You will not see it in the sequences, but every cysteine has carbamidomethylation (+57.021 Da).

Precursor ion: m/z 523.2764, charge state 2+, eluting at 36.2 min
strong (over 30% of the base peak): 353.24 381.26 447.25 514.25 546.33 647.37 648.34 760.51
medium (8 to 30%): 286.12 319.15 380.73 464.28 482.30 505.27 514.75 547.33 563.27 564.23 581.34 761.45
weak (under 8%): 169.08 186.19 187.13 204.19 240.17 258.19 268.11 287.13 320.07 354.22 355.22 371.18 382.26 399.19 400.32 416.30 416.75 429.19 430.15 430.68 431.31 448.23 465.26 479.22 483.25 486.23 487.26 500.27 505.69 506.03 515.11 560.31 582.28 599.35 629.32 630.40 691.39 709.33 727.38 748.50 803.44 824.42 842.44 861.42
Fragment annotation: {"y2 +GK": 204.19, "y3 +D": 319.15, "y4 +Q": 447.25, "y5 +V": 546.33, "y6 +T": 647.37, "y7 +I": 760.51, "y7^2": 380.73, "b3 +EGV": 286.12, "b4 +I": 399.19, "b5 +T": 500.27, "b6 +V": 599.35, "b7 +Q": 727.38, "b8 +D": 842.44, "y2-18": 186.19, "y4-18": 429.19, "y6-18": 629.32, "b2-18": 169.08, "b3-18": 268.11, "b5-18": 482.30, "b6-18": 581.34, "b7-18": 709.33, "b8-18": 824.42, "a3": 258.19, "a4": 371.18, "parent-18^2": 514.25, "b4 M+1": 400.32, "y4 M+1": 448.23, "b5-18 M+1": 483.25, "y5 M+1": 547.33, "b6-18 M+1": 582.28, "y6 M+1": 648.34, "y7 M+1": 761.45}
Match: EGVITVQDGK (prob. 0.99)
Molecular formula: C44H76N12O17 | Monoisotopic mass: 1044.5451 Da | Error: -6.6 ppm | Cleavages seen: 6 of 9 | Protein's organism: Prymnesium parvum

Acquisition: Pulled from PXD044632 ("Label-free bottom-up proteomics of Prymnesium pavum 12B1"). The sample was prepared from Prymnesium parvum. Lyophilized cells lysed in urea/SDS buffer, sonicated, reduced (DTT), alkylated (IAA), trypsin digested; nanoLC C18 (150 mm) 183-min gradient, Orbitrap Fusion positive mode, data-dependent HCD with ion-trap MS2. Conditions of this sample: strain: 12B1; material: lyophilized cell pellet; extract: tryptic peptides (urea/SDS lysate). Enzyme: trypsin. MS2 spectra: CID, acquired on Orbitrap Fusion. Expect fragment mass errors of up to 0.5 m/z.